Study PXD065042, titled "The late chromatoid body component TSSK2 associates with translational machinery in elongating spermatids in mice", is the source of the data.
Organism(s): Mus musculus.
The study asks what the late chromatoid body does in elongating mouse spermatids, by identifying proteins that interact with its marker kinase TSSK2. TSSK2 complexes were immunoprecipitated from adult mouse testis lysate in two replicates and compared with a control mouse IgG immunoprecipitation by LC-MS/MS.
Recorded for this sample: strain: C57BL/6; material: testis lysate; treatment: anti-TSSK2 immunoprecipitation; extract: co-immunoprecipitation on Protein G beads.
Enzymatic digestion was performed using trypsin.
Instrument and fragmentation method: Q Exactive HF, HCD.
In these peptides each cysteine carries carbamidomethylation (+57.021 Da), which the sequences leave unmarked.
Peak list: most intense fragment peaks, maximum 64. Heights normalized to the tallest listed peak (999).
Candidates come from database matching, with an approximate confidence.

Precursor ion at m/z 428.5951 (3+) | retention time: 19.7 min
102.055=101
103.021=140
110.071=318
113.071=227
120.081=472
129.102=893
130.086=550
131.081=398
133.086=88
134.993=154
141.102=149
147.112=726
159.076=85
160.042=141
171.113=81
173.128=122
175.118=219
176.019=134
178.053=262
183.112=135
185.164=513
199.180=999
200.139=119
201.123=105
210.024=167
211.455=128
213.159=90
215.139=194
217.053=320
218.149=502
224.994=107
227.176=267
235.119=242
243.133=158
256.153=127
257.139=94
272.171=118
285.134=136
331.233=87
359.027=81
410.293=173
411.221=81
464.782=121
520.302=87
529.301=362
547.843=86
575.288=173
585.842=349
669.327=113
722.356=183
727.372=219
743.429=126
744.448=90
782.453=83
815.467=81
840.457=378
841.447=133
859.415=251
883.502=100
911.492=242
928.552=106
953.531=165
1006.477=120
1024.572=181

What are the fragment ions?
199.180 is a2 | 129.102 is y1-H2O | 147.112 is y1 | 130.086 is y1-NH3 | 218.149 is y2 | 529.301 is y9(2+) | 585.842 is y10(2+) | 227.176 is b2 | 953.531 is b8 | 464.782 is y8(2+) | 200.139 is y2-H2O | 928.552 is y8 | 201.123 is y2-NH3 | 102.055 is E immonium | 520.302 is y9-H2O(2+) | 331.233 is y3 | 815.467 is y7

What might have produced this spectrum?
  ILELERQALAK (prob. 0.99)
Looks chimeric with: VLSAPPHFHFGQTNR [z=4] - 175.118 is y1 | 213.159 is b2 | 575.288 is y5 | 722.356 is y6 | 859.415 is y7 | 1006.477 is y8